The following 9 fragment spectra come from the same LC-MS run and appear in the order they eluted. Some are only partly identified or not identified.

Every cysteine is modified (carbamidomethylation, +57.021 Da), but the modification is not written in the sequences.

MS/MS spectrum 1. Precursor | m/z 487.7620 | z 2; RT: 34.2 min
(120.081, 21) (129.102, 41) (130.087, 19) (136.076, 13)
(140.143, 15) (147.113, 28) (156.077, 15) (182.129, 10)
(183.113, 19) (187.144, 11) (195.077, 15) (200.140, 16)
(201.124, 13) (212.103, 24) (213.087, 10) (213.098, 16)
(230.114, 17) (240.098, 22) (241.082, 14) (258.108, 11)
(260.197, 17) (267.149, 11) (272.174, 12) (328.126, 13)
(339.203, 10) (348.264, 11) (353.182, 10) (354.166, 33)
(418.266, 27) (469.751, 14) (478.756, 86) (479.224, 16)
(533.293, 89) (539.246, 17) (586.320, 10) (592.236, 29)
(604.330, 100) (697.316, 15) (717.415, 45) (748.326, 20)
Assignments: 147.113 y(1) +K | 260.197 y(2) +L | 418.266 y(4) +GT | 533.293 y(5) +N[Deamidated] | 267.149 y(5)²⁺ | 604.330 y(6) +A | 717.415 y(7) +L | 258.108 b(2) +QE | 129.102 y(1)-H2O | 130.087 y(1)-NH3 | 201.124 y(4)-NH3²⁺ | 586.320 y(6)-H2O | 240.098 b(2)-H2O | 241.082 b(2)-NH3 | 353.182 b(3)-H2O | 354.166 b(3)-NH3 | 539.246 b(5)-H2O | 697.316 b(7)-H2O | 230.114 a(2) | 478.756 prec-H2O²⁺
Proposed sequence: QELAN[Deamidated]GTLK [0.99]
Mods: deamidation on N5
Error: +1.5 ppm
Neutral mass: 973.509 Da

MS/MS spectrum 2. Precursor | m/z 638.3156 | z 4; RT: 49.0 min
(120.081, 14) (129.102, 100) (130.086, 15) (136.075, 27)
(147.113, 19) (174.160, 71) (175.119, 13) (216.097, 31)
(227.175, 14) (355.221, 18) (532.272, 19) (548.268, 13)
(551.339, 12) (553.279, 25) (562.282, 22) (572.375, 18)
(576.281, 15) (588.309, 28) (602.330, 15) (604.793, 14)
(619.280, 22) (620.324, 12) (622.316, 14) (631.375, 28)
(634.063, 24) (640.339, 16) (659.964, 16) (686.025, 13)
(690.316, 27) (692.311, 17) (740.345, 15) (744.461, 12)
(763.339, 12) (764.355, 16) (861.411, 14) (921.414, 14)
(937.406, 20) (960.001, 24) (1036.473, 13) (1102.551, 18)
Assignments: 147.113 y(1) +K | 572.375 y(5) | 355.221 y(6)²⁺ +H | 960.001 y(17)²⁺ | 640.339 y(17)³⁺ | 686.025 y(18)³⁺ +H | 216.097 b(2) +TN | 659.964 b(17)³⁺ | 740.345 b(19)³⁺ +LQ | 129.102 y(1)-H2O | 130.086 y(1)-NH3 | 136.075 Imm-Y
Proposed sequence: TNYDHPSAM[Oxidation]DHSLLLEHLQALK as its M+1 isotope [0.80]
Neutral mass: 2549.233 Da (M+1 peak)

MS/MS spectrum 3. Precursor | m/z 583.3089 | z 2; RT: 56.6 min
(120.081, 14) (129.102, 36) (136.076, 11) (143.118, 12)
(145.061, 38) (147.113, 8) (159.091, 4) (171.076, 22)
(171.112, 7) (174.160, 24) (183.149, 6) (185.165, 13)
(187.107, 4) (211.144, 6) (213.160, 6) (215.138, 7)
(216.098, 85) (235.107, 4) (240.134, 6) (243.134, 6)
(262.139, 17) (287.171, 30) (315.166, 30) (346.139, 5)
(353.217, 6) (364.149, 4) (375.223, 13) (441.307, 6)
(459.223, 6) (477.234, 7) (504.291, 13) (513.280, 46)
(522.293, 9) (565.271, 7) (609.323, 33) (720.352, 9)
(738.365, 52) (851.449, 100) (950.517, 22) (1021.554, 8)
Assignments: 147.113 y(1) +K | 262.139 y(2) +D | 375.223 y(3) +L | 522.293 y(4) +F | 609.323 y(5) +S | 738.365 y(6) +E | 851.449 y(7) +I | 950.517 y(8) +V | 1021.554 y(9) +A | 145.061 b(2) +SG | 216.098 b(3) +A | 315.166 b(4) +V | 129.102 y(1)-H2O | 720.352 y(6)-H2O | 287.171 a(4) | 143.118 int. AV-CO | 171.112 int. AV | 185.165 int. VI-CO | 213.160 int. VI | 215.138 int. IE-CO | 235.107 int. SF | 243.134 int. IE | 346.139 int. ESF-H2O | 364.149 int. ESF | 477.234 int. IESF | 120.081 Imm-F
Proposed sequence: SGAVIESFLDK [0.99]
Mods: none
Error: +0.5 ppm
Neutral mass: 1164.603 Da

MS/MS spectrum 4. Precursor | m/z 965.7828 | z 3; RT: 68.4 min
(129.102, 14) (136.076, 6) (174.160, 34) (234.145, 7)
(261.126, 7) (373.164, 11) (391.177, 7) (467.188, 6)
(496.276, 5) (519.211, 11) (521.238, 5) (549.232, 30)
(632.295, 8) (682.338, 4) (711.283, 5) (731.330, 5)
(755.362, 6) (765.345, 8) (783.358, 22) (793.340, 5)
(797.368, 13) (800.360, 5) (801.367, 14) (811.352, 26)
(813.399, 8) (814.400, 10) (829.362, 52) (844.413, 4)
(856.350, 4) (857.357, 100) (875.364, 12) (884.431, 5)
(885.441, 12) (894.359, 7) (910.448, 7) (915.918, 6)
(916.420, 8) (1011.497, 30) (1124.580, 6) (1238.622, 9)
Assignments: 234.145 y(2) +SK | 496.276 y(4) +YV | 682.338 y(6) +AD | 797.368 y(7) +D | 910.448 y(8) +I | 1011.497 y(9) +T | 1124.580 y(10) +I | 1238.622 y(11) +N | 261.126 b(2) +LM[Oxidation] | 519.211 b(4) +EE | 632.295 b(5) +I | 129.102 y(1)-H2O | 136.076 Imm-Y
Proposed sequence: LM[Oxidation]EEISYDASDLSGQNITIDADYVSK as its M+2 isotope [0.90]
Mods: oxidation on M2
Neutral mass: 2894.327 Da (M+2 peak)

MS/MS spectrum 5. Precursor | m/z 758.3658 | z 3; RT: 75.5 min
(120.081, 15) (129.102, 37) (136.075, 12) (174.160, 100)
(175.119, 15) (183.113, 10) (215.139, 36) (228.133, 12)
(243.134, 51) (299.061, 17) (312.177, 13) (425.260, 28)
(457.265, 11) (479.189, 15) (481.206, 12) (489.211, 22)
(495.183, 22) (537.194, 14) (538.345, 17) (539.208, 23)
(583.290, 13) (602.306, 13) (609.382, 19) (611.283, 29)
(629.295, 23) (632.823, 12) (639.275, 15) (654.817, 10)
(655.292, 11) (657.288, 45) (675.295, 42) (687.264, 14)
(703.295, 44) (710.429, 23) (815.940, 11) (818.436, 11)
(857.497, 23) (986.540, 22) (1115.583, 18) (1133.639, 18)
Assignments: 175.119 y(1) +R | 312.177 y(2) +H | 425.260 y(3) +L | 538.345 y(4) +I | 609.382 y(5) +A | 710.429 y(6) +T | 857.497 y(7) +F | 986.540 y(8) +E | 1115.583 y(9) +E | 243.134 b(2) +LE | 215.139 a(2) | 120.081 Imm-F | 136.075 Imm-Y
Proposed sequence: LELNYDNFM[Oxidation]EEFTAILHR as its M+2 isotope [0.98]
Mods: oxidation on M9
Neutral mass: 2272.076 Da (M+2 peak)

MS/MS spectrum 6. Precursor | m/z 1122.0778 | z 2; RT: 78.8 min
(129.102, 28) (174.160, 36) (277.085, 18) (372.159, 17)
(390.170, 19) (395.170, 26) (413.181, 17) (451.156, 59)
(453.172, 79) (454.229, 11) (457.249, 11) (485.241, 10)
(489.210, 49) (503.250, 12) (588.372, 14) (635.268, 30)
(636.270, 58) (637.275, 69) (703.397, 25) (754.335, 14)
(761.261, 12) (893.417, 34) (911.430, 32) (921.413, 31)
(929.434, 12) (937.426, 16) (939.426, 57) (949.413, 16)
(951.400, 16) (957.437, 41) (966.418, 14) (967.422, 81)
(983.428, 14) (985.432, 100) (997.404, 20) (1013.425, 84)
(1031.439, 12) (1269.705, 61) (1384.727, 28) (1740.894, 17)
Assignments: 588.372 y(6) | 703.397 y(7) +N[Deamidated] | 1269.705 y(12) | 1384.727 y(13) +D | 1740.894 y(17) | 277.085 b(2) +EM[Oxidation] | 390.170 b(3) +L | 503.250 b(4) +I | 129.102 y(1)-H2O | 372.159 b(3)-H2O | 485.241 b(4)-H2O
Proposed sequence: EM[Oxidation]LIADGIDPNELLN[Deamidated]SLAAVK [0.90]
Mods: oxidation on M2 and deamidation on N15
Error: +0.3 ppm
Neutral mass: 2242.141 Da

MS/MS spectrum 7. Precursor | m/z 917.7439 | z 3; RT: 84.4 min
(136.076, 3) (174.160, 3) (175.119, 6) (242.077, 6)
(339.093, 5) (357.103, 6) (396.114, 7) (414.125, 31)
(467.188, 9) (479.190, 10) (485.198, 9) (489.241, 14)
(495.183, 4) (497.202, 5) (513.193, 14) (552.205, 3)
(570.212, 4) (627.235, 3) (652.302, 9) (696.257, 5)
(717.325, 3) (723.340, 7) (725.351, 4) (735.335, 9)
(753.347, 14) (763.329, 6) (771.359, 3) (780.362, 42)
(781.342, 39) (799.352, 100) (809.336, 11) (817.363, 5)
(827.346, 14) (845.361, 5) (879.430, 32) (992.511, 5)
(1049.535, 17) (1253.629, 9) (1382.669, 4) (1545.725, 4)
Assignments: 175.119 y(1) +R | 489.241 y(5) | 652.302 y(6) +Y | 723.340 y(7) +A | 780.362 y(8) +G | 879.430 y(9) +V | 992.511 y(10) +I | 1049.535 y(11) +G | 1253.629 y(13) +GF | 1382.669 y(14) +E | 1545.725 y(15) +Y | 242.077 b(3) +SN[Ammonia-loss]G | 357.103 b(4) +D | 414.125 b(5) +G | 513.193 b(6) +V | 570.212 b(7) +G | 627.235 b(8) +G | 827.346 b(10) +SI | 763.329 y(8)-NH3 | 339.093 b(4)-H2O | 396.114 b(5)-H2O | 495.183 b(6)-H2O | 552.205 b(7)-H2O | 696.257 b(9)-H2O | 809.336 b(10)-H2O | 485.198 a(6) | 799.352 a(10) | 497.202 int. YEGF | 136.076 Imm-Y
Proposed sequence: SN[Ammonia-loss]GDGVGGSISYEYEGFGIVGAYGAADR [0.70]
Neutral mass: 2750.210 Da

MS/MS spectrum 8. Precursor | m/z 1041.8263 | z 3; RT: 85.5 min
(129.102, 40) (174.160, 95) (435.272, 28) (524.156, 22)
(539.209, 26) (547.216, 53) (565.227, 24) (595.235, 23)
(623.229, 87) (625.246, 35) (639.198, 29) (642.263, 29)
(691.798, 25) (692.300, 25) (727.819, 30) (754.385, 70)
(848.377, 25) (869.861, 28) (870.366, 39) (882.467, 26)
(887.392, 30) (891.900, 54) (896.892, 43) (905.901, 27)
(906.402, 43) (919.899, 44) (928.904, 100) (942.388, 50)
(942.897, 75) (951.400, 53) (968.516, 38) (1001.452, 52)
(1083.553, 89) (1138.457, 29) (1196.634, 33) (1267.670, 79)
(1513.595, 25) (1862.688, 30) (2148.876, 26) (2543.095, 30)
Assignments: 435.272 y(3) +FLR | 754.385 y(6) +GFD | 968.516 y(8) +TL | 1083.553 y(9) +D | 1196.634 y(10) +L | 1267.670 y(11) +A | 642.263 b(10)²⁺ | 691.798 b(11)²⁺ +V | 869.861 b(15)-H2O²⁺ | 870.366 b(15)-NH3²⁺ | 919.899 b(16)-NH3²⁺ | 692.300 b(11)²⁺ iso1
Proposed sequence: DIDENRTEYM[Oxidation]VASESVALDTLGFDFLR as its M+1 isotope [0.90]
Mods: oxidation on M10
Neutral mass: 3122.457 Da (M+1 peak)

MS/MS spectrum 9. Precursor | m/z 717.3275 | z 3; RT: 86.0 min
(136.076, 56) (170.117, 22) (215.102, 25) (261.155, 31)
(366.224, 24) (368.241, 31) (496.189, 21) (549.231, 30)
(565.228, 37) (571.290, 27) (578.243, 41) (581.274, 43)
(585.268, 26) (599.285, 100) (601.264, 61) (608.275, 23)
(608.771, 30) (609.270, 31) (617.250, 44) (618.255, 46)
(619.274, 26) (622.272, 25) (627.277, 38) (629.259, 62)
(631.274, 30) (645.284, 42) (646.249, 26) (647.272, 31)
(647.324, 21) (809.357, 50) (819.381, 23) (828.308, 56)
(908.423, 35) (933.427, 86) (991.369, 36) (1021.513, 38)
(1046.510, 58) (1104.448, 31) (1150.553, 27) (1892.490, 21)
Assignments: 261.155 y(2) +NK | 578.243 y(5) +DSD | 819.381 y(7) +QI | 933.427 y(8) +N | 1046.510 y(9) +I | 828.308 b(7) | 991.369 b(8) +Y | 1104.448 b(9) +I | 571.290 y(10)-H2O²⁺ | 136.076 Imm-Y
Proposed sequence: N[Deamidated]M[Oxidation]STYVDYIINQIDSDNK [0.85]
Mods: deamidation on N1 and oxidation on M2
Error: +4.0 ppm
Neutral mass: 2148.961 Da

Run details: The peptides result from digestion with trypsin. Acquired on Q Exactive HF.